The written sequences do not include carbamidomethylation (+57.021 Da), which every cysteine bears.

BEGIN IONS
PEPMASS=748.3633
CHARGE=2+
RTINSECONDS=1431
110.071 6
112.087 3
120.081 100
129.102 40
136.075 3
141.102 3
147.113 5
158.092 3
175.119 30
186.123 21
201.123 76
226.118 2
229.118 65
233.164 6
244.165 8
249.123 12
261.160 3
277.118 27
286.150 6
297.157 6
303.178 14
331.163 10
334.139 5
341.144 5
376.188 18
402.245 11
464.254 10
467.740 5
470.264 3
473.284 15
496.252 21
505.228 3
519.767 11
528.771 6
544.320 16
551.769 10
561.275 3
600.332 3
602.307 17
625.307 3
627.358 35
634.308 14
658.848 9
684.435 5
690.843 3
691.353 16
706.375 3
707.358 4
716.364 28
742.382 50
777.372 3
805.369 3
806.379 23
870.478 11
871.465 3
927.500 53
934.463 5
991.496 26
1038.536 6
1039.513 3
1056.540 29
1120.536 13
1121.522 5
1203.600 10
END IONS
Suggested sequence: DLFEGKDM(+15.99)AAVQR
Conf.: 99%
Alternative assignments: nothing close
Modified residues: oxidation on M8
Formula: C63H102N18O22S
Theoretical neutral mass: 1494.7137 Da
Backbone bonds with an ion: 12 of 12
Species: Homo sapiens
Neutral mass: 1494.712 Da
Order not shown by the fragments: none
Peak assignments: 175.119: y1+; 303.178: y2+; 402.245: y3+; 473.284: y4+; 544.320: y5+; 691.353: y6+; 806.379: y7+; 467.740: y8++; 991.496: y9+; 496.252: y9++; 1120.536: y10+; 634.308: y11++; 690.843: y12++; 229.118: b2+; 376.188: b3+; 505.228: b4+; 805.369: b7+; 158.092: y1-NH3+; 286.150: y2-NH3+; 627.358: y6-CH4SO+; 742.382: y7-CH4SO+; 870.478: y8-CH4SO+; 927.500: y9-CH4SO+; 464.254: y9-CH4SO++; 1056.540: y10-CH4SO+; 551.769: y10-H2O++; 1203.600: y11-CH4SO+; 602.307: y11-CH4SO++; 625.307: y11-H2O++; 658.848: y12-CH4SO++; 201.123: a2+; 777.372: a7+; 716.364: precursor-CH4SO++; 186.123: internal GK; 233.164: internal LF-CO; 249.123: internal FE-CO; 261.160: internal LF; 277.118: internal FE; 334.139: internal FEG; 112.087: immonium R-NH3; 120.081: immonium F

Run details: Species: Homo sapiens. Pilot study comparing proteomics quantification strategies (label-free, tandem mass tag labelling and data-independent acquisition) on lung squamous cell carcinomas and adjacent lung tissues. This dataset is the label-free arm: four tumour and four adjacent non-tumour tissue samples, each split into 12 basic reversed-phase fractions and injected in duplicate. Conditions of this sample: material: lung tissue; clinical group: lung squamous cell carcinoma tumor; method: label-free LC-MS/MS, Q Exactive, basic reversed-phase fractionation; fraction: bRPLC fraction 09. The data were collected using HCD fragmentation.